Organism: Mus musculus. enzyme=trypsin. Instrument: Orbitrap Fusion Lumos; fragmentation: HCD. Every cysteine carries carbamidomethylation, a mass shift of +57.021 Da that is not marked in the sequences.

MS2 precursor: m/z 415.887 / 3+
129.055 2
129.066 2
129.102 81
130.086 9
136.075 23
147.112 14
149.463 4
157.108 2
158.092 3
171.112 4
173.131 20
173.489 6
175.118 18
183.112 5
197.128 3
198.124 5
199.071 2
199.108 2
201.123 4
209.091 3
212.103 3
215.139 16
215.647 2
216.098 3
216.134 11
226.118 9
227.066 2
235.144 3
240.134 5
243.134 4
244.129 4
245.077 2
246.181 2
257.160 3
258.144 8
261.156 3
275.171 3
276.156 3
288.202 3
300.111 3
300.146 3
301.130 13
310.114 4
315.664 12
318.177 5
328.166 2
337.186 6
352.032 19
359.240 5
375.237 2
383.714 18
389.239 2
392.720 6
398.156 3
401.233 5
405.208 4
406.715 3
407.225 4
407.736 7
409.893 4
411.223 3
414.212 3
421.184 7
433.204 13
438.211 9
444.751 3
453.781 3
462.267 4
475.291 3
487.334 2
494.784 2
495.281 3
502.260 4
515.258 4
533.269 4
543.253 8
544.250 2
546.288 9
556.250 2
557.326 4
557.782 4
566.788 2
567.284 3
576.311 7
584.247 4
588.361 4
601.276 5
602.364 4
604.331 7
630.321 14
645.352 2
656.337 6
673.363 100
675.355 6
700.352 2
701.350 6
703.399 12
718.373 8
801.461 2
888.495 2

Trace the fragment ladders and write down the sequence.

The precursor ion (m/z 415.887, charge 3+) has a neutral mass of 1244.639 Da.

y ions read from the C-terminal end; the starting point is water plus a proton (19.018):
y1 175.118: +156.100 = R
y2 288.202: +113.084 = L/I
y3 375.237: +87.035 = S
y4 462.267: +87.030 = S
y5 576.311: +114.044 = N
y6 673.363: +97.052 = P
y7 801.461: +128.098 = K
y8 888.495: +87.034 = S
From the last y ion to the whole peptide (MH+): 357.15 = a stretch of undetermined residues

Combined: <357.15>SKPNSSLR. These steps give only the mass of each gap. Each L may be isoleucine.

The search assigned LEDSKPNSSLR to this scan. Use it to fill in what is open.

357.15: LED, 357.154 by calculation
The peptide's calculated mass is 1244.636 Da.

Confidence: 99%
Marked peaks: 157.108: y1-H2O; 158.092: y1-NH3; 175.118: y1; 215.139: a2; 243.134: b2; 288.202: y2; 337.186: y6^2; 375.237: y3; 392.720: y7-NH3^2; 401.233: y7^2; 444.751: y8^2; 462.267: y4; 502.260: y9^2; 557.782: y10-H2O^2; 566.788: y10^2; 576.311: y5; 656.337: y6-NH3; 673.363: y6; 801.461: y7; 888.495: y8